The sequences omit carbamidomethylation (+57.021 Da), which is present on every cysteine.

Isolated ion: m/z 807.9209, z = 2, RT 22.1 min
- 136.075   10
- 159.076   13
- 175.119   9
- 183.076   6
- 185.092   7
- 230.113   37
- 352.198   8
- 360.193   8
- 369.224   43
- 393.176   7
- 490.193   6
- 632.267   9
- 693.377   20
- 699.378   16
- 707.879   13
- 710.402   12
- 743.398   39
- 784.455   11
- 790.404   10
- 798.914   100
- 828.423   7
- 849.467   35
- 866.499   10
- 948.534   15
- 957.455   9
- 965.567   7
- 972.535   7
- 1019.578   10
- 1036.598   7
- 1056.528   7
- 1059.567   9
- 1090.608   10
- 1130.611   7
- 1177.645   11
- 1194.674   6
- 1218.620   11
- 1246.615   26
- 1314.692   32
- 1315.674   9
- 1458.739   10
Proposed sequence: EAGYSAAVGVGQRPPR
Confidence in the match: confident, 99%
Mods: none
Chemical formula: C69H111N23O22
Theoretical neutral mass: 1613.8274 Da
Precursor error: -0.1 ppm
Bonds covered: 9 of 15
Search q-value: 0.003
Taxon: Mus musculus
Measured neutral mass: 1613.827 Da
Order taken from the database: G3-Y4, S5-A6, G9-V10, G11-R13
Ion assignments: y1 175.12 | y3 369.22 | y6 710.40 | y8 866.50 | y9 965.57 | y10 1036.60 | y12 1194.67 | y14^2 707.88 | y15^2 743.40 | b13 1246.62 | y3-17 352.20 | y6-17 693.38 | y8-17 849.47 | y9-17 948.53 | y10-17 1019.58 | y11-17 1090.61 | y12-17 1177.65 | b2-18 183.08 | b5-18 490.19 | b7-18 632.27 | a3 230.11 | a13 1218.62 | prec-18^2 798.91 | internal SA 159.08 | internal YSAA 393.18 | Y immonium 136.08

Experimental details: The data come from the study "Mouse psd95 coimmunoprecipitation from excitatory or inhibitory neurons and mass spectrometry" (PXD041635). Sample source (organism): Mus musculus. Sample details: genotype: PSD95-GFP knock-in, Cre in vGAT inhibitory neurons; neuron type: inhibitory; extract: GFP nanobody pull-down of PSD95 complexes. Proteolysis: trypsin. MS instrument: LTQ | fragmentation: HCD.